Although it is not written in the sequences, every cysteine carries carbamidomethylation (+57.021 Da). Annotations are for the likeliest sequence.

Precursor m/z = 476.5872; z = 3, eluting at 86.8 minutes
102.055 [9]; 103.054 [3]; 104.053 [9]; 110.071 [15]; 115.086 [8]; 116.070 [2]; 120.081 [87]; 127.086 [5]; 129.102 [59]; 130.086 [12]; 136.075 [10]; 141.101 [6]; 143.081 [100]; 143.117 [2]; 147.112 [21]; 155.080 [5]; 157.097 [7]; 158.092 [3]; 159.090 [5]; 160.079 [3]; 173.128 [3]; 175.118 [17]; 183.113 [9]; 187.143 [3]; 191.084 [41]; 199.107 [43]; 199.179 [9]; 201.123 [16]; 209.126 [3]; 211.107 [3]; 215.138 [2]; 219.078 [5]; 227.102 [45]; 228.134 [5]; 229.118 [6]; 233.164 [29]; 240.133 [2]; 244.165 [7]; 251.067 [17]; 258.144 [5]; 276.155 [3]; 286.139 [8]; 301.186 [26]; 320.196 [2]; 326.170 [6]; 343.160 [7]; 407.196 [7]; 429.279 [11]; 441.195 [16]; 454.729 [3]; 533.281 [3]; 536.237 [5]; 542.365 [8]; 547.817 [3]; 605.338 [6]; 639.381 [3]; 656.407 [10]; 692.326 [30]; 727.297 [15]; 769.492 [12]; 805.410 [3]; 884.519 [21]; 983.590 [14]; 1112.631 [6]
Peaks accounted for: 147.112 -> y1+ +K, 244.165 -> y2+ +P, 301.186 -> y3+ +G, 429.279 -> y4+ +K, 542.365 -> y5+ +L, 656.407 -> y6+ +N, 769.492 -> y7+ +L, 884.519 -> y8+ +D, 983.590 -> y9+ +V, 1112.631 -> y10+ +E, 605.338 -> y11++ +P, 219.078 -> b2+ +SM, 129.102 -> y1-H2O+, 130.086 -> y1-NH3+, 639.381 -> y6-NH3+, 320.196 -> y6-NH3++, 547.817 -> y10-H2O++, 191.084 -> a2+, 326.170 -> int(PEV), 343.160 -> int(DLN), 441.195 -> int(PEVD), 102.055 -> imm(E), 104.053 -> imm(M)
Plausible peptides:
* SMPEVDLNLKGPK - very strong
Modifications: none
Elemental formula: C62H106N16O20S
Calculated mass: 1426.7490 Da
Precursor error: -6.5 ppm
Backbone bonds with an ion: 11 of 12
Protein match: Neuroblast differentiation-associated protein AHNAK (AHNAK, Q09666)
Protein's organism: Homo sapiens

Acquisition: Sample organism: Homo sapiens. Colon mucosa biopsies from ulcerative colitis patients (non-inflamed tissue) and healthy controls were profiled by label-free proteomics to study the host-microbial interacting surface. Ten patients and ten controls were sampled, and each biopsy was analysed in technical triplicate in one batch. Experimental condition: material: colon mucosa biopsy (sigmoid); clinical group: ulcerative colitis (non-inflamed tissue); method: nanoLC C18, Q Exactive Plus, positive DDA, label-free. Fragmentation mode: HCD.